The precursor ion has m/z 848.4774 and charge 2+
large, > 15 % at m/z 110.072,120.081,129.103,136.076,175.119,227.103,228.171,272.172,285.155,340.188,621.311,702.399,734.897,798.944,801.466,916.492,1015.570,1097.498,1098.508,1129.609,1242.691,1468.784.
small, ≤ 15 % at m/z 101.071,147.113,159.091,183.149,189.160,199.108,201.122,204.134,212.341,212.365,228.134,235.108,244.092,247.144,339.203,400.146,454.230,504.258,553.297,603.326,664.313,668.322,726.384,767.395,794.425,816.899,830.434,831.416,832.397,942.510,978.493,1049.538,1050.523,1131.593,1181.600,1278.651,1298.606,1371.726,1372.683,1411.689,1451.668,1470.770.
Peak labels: y_13^2 at 734.897; y_13 at 1468.784; y_8 at 916.492; y_10 at 1129.609; y_11 at 1242.691; y_2 at 272.172; y_1 at 175.119; y_6 at 702.399; y_14^2 at 798.944; y_9 at 1015.570; b_2 at 228.171; y_7 at 801.466; PEI internal at 340.188; y_5 at 603.326; PEINV internal at 553.297; y_4 at 504.258; PEIN internal at 454.230; y_12 at 1371.726; PEINVD internal at 668.322; y_13-NH3^2 at 726.384
Proposed peptide: VKPEINVDVVVTMPR
Estimated confidence: 99%
PTMs: none | Chemical formula: C75H130N20O22S | Calculated monoisotopic mass: 1694.9389 Da | Mass error: +0.8 ppm | Intensity explained: 43% | Bonds covered: 13 of 14 | Species: Gallus gallus | Order not shown by the fragments: T12-M13

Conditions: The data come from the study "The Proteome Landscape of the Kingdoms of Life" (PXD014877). The sample: organism: Gallus gallus; fraction: high-pH fraction 7. Proteolytic enzyme: trypsin. Which instrument and fragmentation? Q Exactive and HCD.